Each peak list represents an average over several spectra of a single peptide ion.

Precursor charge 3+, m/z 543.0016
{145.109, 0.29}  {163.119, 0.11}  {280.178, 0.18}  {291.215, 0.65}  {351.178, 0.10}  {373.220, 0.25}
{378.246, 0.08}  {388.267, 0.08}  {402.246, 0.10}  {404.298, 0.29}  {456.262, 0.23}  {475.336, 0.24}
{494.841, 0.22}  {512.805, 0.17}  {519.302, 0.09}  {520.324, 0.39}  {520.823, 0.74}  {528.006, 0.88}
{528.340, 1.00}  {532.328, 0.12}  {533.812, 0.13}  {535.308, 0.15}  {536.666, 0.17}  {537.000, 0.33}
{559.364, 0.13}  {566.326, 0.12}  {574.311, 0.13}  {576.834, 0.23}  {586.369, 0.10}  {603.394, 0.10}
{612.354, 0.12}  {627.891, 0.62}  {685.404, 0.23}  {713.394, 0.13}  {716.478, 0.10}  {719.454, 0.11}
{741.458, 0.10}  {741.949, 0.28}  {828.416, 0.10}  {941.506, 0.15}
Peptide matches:
- [iTRAQ4plex]-IDHEK[iTRAQ4plex]LQALK[iTRAQ4plex], 99%
Calculated monoisotopic mass: 1625.9830 Da; Matched intensity: 45%; Bonds covered: 9 of 9
Ion assignments:
291.215: y1
404.298: y2
475.336: y3
603.394: y4
716.478: y5
494.841: y6++
559.364: y7++
627.891: y8++
685.404: y9++
373.220: b2
456.262: b5++
512.805: b6++
576.834: b7++
612.354: b8++
586.369: y4-NH3
537.000: prec-H2O+++
402.246: int EK[iTRAQ4plex]
145.109: intact tag

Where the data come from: The sample derives from Plasmodium falciparum. Method used for fragmentation: HCD.